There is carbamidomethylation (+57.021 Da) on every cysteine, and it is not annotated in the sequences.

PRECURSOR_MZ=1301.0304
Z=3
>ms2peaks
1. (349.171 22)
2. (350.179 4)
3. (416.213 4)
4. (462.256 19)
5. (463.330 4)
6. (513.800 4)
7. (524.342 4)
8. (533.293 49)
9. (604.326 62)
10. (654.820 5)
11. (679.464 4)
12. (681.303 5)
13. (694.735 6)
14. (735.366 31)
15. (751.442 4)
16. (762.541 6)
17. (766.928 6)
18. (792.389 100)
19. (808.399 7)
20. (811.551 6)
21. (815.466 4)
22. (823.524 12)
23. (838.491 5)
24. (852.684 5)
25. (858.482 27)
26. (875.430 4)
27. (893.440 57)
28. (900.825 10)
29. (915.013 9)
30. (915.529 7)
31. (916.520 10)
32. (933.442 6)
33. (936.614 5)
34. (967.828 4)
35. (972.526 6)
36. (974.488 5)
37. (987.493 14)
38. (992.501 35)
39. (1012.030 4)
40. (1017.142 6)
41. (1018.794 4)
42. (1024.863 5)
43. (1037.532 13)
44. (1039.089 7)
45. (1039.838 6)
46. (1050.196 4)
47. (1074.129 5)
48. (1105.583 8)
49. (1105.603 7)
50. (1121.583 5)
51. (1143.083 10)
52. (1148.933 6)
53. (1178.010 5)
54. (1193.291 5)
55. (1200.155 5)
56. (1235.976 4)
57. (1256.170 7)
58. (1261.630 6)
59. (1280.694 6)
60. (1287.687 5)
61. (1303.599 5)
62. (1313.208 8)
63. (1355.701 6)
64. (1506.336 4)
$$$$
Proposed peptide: YFSFPGELLMRMLQM(ox)LVLPLIISSLVTGMAALDSK [0.40] or YFSFPGELLM(ox)RMLQMLVLPLIISSLVTGMAALDSK [0.25] or YFSFPGELLMRM(ox)LQMLVLPLIISSLVTGMAALDSK [0.25]
Too few site-determining ions to place the modification firmly.
Protein: Excitatory amino acid transporter 1 (Slc1a3, P24942)
Residues: 80-114
Taxon: Rattus norvegicus
Annotated peaks under the best match: y3 at 349.17, y4 at 462.26, y5 at 533.29, y6 at 604.33, y7 at 735.37, y8 at 792.39, y9 at 893.44, y10 at 992.50, y11 at 1105.58, y17^2 at 858.48, y18^2 at 915.01, y24^2 at 1280.69, b16^2 at 987.49, y9-H2O at 875.43, y10-H2O at 974.49, y13-H2O at 1261.63, b6-H2O at 681.30, int(PLIIS) at 524.34

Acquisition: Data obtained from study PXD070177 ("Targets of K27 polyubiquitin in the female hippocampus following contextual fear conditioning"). The biological material was derived from Rattus norvegicus. Sample conditions: strain: Sprague-Dawley; material: dorsal hippocampus CA1; extract: K27 polyubiquitin immunoprecipitation; sex: female. Protease: trypsin. Analysis was carried out on Bruker Daltonics timsTOF series.